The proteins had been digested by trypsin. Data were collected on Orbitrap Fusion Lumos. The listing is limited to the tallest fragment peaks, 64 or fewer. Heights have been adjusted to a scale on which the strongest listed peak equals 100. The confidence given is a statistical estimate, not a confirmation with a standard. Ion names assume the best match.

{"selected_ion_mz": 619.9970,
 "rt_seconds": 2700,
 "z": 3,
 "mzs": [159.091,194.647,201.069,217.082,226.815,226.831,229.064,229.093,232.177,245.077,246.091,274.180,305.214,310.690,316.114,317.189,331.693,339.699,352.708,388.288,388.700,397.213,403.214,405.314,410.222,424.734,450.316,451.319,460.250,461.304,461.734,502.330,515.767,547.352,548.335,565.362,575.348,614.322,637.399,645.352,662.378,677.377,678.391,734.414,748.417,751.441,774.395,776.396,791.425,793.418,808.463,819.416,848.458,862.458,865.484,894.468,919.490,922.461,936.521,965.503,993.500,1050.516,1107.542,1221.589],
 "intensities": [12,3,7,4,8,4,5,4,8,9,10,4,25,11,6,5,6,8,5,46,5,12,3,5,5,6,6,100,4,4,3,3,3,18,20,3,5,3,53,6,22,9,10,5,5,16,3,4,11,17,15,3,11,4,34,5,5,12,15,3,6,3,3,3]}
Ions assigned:
mz,ion
451.319,y1 +K(tmtpro)
637.399,y2 +W
751.441,y3 +N
808.463,y4 +G
865.484,y5 +G
936.521,y6 +A
246.091,b2 +MN
678.391,b3 +K(tmtpro)
339.699,b3^2
793.418,b4 +D
397.213,b4^2
922.461,b5 +E
461.734,b5^2
993.500,b6 +A
1050.516,b7 +G
1107.542,b8 +G
1221.589,b9 +N
310.690,y2-17^2
734.414,y3-17
848.458,y5-17
424.734,y5-17^2
919.490,y6-17
460.250,y6-17^2
229.064,b2-17
776.396,b4-17
388.700,b4-17^2
894.468,a5
965.503,a6
614.322,prec-17^3
217.082,internal DE-28
229.093,internal GGN
245.077,internal DE
316.114,internal DEA
547.352,internal NK(tmtpro)
548.335,internal K(tmtpro)D
662.378,internal NK(tmtpro)D
677.377,internal K(tmtpro)DE
748.417,internal K(tmtpro)DEA
791.425,internal NK(tmtpro)DE
159.091,Imm-W
305.214,cleaved tag
Candidate: MNK(tmtpro)DEAGGNWK(tmtpro)
P(correct): 0.99
Not ruled out: n/a
PTMs: a TMTpro tag on K3 and a TMTpro tag on K11; Calculated monoisotopic mass: 1856.9700 Da; Bonds covered: 9 of 10; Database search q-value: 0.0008; Order taken from the database: M1-N2